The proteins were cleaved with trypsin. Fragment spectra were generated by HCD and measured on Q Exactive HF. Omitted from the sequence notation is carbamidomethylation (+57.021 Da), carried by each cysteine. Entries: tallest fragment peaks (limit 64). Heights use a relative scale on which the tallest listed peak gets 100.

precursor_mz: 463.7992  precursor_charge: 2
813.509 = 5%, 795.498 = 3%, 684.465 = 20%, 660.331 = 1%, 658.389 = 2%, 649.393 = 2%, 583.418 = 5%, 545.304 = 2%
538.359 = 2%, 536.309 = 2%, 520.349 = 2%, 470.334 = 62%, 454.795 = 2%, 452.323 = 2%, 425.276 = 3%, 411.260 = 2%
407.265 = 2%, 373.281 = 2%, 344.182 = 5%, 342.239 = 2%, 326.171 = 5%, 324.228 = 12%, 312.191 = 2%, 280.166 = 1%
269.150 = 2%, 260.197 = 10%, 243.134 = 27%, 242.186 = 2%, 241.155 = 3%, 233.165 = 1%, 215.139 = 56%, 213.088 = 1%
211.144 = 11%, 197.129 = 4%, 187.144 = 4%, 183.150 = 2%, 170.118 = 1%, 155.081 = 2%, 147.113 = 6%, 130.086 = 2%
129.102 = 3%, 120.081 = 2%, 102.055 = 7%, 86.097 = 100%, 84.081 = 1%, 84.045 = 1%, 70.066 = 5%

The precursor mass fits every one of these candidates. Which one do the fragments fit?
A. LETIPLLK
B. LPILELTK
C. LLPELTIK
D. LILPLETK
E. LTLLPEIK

Select A (LETIPLLK). The matched b and y ions number 9 for A, 5 for B, 5 for C, 3 for D and 6 for E.

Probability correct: 0.99
Peak identities: 70.066 (imm(P)), 84.045 (imm(E-H2O)), 84.081 (imm(K-NH3)), 86.097 (imm(L/I)), 102.055 (imm(E)), 129.102 (y1-H2O), 130.086 (y1-NH3), 147.113 (y1), 183.150 (int(IP-CO)), 211.144 (int(IP)), 215.139 (a2), 242.186 (y2-H2O), 243.134 (b2), 260.197 (y2), 312.191 (int(TIP)), 324.228 (int(IPL)), 326.171 (b3-H2O), 344.182 (b3), 373.281 (y3), 425.276 (int(TIPL)), 452.323 (y4-H2O), 454.795 (prec-H2O²⁺), 470.334 (y4), 536.309 (b5-H2O), 583.418 (y5), 649.393 (b6-H2O), 684.465 (y6), 795.498 (y7-H2O), 813.509 (y7)